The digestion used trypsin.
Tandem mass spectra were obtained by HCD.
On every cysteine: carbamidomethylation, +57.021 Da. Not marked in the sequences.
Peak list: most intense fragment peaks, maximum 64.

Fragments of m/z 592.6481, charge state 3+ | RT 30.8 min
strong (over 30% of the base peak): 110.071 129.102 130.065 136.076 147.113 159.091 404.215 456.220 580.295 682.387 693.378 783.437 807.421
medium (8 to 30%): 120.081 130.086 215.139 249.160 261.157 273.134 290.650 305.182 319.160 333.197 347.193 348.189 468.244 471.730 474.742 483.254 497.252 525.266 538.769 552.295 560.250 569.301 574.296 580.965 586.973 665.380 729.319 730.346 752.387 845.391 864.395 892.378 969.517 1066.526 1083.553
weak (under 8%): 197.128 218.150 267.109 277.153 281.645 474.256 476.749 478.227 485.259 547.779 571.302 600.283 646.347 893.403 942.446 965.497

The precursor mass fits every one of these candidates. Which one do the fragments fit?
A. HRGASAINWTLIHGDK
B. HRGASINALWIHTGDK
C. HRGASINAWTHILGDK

Candidate A, HRGASAINWTLIHGDK. Series b and y, matched ions: 17 for A, 6 for B and 10 for C.

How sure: secure
Peak annotations:
| m/z | ion |
|---|---|
| 580.295 | b6 |
| 807.421 | b8 |
| 783.437 | y7 |
| 159.091 | Imm-W |
| 110.071 | Imm-H |
| 682.387 | y6 |
| 456.220 | y4 |
| 404.215 | b8^2 |
| 129.102 | y1-H2O |
| 693.378 | b7 |
| 147.113 | y1 |
| 290.650 | b6^2 |
| 969.517 | y8 |
| 1083.553 | y9 |
| 569.301 | y5 |
| 586.973 | prec-NH3^3 |
| 665.380 | a7 |
| 347.193 | b7^2 |
| 319.160 | y3 |
| 130.086 | y1-NH3 |
| 215.139 | TL internal |
| 1066.526 | y9-NH3 |
| 497.252 | b9^2 |
| 538.769 | b10-H2O^2 |
| 197.128 | TL-H2O internal |
| 281.645 | b6-H2O^2 |
| 547.779 | b10^2 |
| 476.749 | y8-NH3^2 |
| 485.259 | y8^2 |